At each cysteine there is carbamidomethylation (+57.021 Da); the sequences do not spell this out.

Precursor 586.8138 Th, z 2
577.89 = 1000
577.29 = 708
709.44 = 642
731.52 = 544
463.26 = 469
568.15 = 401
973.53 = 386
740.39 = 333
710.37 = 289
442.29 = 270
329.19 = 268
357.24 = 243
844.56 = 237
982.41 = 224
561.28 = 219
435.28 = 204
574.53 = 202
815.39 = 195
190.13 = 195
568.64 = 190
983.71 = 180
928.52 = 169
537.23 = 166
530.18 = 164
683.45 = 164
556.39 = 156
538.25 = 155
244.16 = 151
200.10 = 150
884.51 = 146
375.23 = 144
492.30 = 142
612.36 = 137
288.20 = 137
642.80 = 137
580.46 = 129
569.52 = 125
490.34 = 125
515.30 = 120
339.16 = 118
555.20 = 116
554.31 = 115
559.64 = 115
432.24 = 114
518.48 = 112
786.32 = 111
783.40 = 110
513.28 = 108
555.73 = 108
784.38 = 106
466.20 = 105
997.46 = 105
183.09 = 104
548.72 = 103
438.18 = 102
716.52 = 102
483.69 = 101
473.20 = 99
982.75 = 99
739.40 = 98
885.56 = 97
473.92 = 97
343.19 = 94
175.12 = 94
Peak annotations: 175.12 y1 +R, 288.20 y2 +L, 375.23 y3 +S, 490.34 y4 +D, 561.28 y5 +A, 731.52 y7 +GL, 844.56 y8 +I, 973.53 y9 +E, 200.10 b2 +AQ, 329.19 b3 +E, 442.29 b4 +I, 612.36 b6 +GL, 683.45 b7 +A, 183.09 b2-NH3, 357.24 y3-H2O or y7-H2O++, 577.89 parent-H2O++
Interpretation: AQEIGLADSLR
Conf.: 0.99
Mods: none
Theoretical neutral mass: 1171.6197 Da
Share of listed intensity explained: 33%
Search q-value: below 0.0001
Protein match: LisH domain-containing protein ARMC9 (AB1Y20_018438, A0AB34JNC5)
Protein positions: 599-609
Precursor neutral mass: 1171.613 Da

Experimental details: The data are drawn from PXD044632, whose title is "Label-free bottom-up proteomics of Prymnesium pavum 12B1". This sample is of Prymnesium parvum origin. Conditions of this sample: strain: 12B1; material: lyophilized cell pellet; extract: tryptic peptides (urea/SDS lysate). Proteins were subjected to digestion with trypsin. Instrument used: Orbitrap Fusion. Fragmentation used: CID. MS2 resolution: low (0.5 m/z tolerance).